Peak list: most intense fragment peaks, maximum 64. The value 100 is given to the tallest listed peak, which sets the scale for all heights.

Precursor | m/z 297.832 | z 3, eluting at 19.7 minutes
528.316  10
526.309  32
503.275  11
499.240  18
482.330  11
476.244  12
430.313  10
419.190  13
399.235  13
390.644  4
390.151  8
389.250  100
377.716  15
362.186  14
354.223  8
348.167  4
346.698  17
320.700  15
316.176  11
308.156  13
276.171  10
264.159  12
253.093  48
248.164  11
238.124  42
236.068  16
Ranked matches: {"HDLHLTR": "almost certain"}
Elemental formula: C38H62N14O11
Theoretical neutral mass: 890.4722 Da
Annotation:
253.09 → b(2)
348.17 → b(3)-H2O
377.72 → y(6)²⁺
389.25 → y(3)
526.31 → y(4)

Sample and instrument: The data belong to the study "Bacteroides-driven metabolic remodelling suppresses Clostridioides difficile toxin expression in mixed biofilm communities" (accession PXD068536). The sample originates from Phocaeicola dorei CL02T00C15. The sample: strain: CL02T00C15; medium: SAB+ broth. The enzyme used for digestion was trypsin. The instrument in this experiment was timsTOF Pro.